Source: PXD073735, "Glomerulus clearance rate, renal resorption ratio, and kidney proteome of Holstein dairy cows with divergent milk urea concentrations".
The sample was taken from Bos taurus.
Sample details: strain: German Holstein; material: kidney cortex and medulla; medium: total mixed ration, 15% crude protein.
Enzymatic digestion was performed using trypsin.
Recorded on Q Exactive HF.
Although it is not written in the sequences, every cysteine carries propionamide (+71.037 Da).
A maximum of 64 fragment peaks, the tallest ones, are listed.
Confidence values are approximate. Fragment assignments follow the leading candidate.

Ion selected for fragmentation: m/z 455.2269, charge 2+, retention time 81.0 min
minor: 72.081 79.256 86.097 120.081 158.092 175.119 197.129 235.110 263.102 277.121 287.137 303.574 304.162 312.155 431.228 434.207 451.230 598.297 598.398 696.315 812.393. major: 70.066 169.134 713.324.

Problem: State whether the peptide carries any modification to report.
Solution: Nope.

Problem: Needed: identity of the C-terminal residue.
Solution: Arginine, i.e. R.

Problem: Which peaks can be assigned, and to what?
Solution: y1 +R (175.119), y2 +E (304.162), y3 +F (451.230), y4 +F (598.297), y5 +D (713.324), y6 +V (812.393), b2 +PV (197.129), b3 +D (312.155), y1-NH3 (158.092), y2-NH3 (287.137), y3-NH3 (434.207), a2 (169.134), DF internal (263.102), FE internal (277.121), imm(P) (70.066), imm(V) (72.081), imm(F) (120.081)

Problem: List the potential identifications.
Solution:
1) PVDFFER (secure, 99%)

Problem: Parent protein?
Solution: Biphenyl hydrolase like (BPHL, F1MFG7), residues 122 to 128.

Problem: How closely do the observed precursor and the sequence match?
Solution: Referenced to the computed m/z of 455.2269, the error is 0.0 ppm.

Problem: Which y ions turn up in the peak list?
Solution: y1, y2, y3, y4, y5 and y6.

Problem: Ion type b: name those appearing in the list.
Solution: b2 and b3.